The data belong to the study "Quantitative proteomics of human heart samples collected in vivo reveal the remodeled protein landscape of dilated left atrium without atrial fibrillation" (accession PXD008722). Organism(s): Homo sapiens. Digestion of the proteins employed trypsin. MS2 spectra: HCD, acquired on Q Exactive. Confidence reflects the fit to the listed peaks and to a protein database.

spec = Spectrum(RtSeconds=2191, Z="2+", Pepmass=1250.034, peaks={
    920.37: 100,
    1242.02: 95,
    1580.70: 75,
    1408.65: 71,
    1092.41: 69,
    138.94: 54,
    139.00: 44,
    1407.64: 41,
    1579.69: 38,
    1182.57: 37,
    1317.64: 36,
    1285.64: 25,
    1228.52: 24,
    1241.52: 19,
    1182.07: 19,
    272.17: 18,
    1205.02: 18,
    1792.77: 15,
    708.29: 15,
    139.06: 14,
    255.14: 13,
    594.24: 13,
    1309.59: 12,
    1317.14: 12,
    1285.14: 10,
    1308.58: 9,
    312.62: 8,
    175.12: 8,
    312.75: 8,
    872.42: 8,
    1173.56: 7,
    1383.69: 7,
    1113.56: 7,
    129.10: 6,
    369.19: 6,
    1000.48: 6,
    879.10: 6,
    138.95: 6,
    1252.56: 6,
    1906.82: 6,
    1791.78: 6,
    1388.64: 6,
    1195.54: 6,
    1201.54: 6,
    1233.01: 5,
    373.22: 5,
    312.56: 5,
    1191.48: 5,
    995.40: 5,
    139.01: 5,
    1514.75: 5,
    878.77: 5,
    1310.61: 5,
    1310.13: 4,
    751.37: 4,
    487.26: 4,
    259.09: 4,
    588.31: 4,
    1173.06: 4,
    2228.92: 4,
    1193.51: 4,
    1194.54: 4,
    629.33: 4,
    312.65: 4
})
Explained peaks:
y1	175.12
y2	272.17
y4	487.26
y5	588.31
y6	751.37
y9	1194.54
y11	1308.58
y12	1407.64
y14	1579.69
y16	1791.78
b4	594.24
b5	708.29
b7	920.37
b9	1092.41
b10	1191.48
y2-NH3	255.14
y3-NH3	369.19
parent-NH3^2	1241.52
y9 isotope	1195.54
y11 isotope	1309.59
y12 isotope	1408.65
Match: NYC(+57.02)RNPDGDVGGPWC(+57.02)YTTNPR
Assignment confidence: very strong, 99%
Modified residues: carbamidomethylation on C3 and carbamidomethylation on C15
Monoisotopic mass: 2498.0492 Da
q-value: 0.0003
Organism: Homo sapiens
Measured neutral mass: 2498.053 Da